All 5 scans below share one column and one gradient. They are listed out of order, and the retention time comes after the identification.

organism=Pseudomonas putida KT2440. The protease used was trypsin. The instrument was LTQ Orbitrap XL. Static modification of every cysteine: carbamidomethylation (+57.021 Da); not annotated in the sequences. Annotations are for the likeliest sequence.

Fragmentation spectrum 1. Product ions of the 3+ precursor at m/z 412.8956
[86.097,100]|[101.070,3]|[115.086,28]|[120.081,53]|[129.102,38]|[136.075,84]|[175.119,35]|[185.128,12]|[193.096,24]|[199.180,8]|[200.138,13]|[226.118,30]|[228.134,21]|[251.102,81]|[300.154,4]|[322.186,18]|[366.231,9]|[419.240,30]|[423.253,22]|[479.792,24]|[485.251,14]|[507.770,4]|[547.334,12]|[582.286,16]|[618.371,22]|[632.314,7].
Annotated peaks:
175.119: y1 +R
322.186: y2 +F
419.240: y3 +P
547.334: y4 +K
618.371: y5 +A
366.231: y6²⁺ +L
423.253: y7²⁺ +N
479.792: y8²⁺ +L
251.102: a2
185.128: internal-LA
200.138: internal-AK
228.134: internal-LN
86.097: imm(L/I)
120.081: imm(F)
136.075: imm(Y)
Possible peptides:
* DYLNLAKPFR - 0.99
RT (min): 144.9

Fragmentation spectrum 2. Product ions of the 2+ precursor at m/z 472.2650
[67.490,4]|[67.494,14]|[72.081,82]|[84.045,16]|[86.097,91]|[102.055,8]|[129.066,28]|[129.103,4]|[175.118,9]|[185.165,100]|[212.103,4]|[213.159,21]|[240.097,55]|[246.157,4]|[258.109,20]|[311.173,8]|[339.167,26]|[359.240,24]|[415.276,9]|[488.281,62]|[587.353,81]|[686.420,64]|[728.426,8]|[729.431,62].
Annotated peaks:
175.118: y1 +R
246.157: y2 +A
359.240: y3 +L
488.281: y4 +E
587.353: y5 +V
686.420: y6 +V
258.109: b2 +EQ
240.097: b2-H2O
339.167: b3-H2O
102.055: a1
72.081: imm(V)
84.045: imm(E-H2O)
86.097: imm(L/I)
Possible peptides:
* EQVVELAR - 0.99
RT (min): 75.1

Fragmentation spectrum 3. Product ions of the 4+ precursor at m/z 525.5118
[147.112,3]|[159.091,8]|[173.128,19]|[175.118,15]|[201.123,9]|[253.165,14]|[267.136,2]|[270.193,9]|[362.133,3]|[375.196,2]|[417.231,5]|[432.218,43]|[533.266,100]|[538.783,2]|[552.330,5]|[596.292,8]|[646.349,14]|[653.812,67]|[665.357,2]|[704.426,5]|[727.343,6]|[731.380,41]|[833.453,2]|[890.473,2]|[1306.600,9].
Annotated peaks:
175.118: y1 +R
375.196: y3 +AE
432.218: y4 +G
533.266: y5 +T
267.136: y5²⁺
646.349: y6 +I
270.193: b2 +LR
704.426: b6
833.453: b7 +E
417.231: b7²⁺
890.473: b8 +G
538.783: b9²⁺ +W
596.292: b10²⁺ +D
1306.600: b11 +D
653.812: b11²⁺
727.343: b12²⁺ +F
253.165: b2-NH3
173.128: internal-TV-CO
201.123: internal-TV
159.091: imm(W)
Possible peptides:
* LRPHTVEGWDDFITGAER - 0.99
RT (min): 158.1

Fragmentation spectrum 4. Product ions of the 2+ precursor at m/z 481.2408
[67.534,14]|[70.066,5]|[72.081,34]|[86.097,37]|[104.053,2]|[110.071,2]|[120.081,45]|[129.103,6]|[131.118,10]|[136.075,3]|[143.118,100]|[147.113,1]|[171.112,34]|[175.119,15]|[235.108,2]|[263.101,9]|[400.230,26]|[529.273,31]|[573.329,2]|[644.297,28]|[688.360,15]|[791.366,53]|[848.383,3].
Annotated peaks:
175.119: y1 +R
400.230: y3 +PQ
529.273: y4 +E
644.297: y5 +D
791.366: y6 +F
171.112: b2 +AV
143.118: a2
235.108: internal-FD-CO
263.101: internal-FD
70.066: imm(P)
72.081: imm(V)
120.081: imm(F)
Possible peptides:
* AVFDEPQR - 0.99
RT (min): 67.6

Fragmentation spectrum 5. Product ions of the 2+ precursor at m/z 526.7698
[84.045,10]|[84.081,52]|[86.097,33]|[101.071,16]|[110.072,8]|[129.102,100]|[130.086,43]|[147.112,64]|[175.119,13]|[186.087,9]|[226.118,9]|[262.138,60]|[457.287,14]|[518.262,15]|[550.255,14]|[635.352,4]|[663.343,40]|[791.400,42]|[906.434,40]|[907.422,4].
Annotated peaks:
147.112: y1 +K
262.138: y2 +D
550.255: b4
663.343: b5 +L
791.400: b6 +Q
906.434: b7 +D
129.102: y1-H2O
130.086: y1-NH3
635.352: a5
84.045: imm(E-H2O)
84.081: imm(K-NH3)
86.097: imm(L/I)
101.071: imm(Q)
Possible peptides:
* TREYLQDK - 0.98
RT (min): 38.5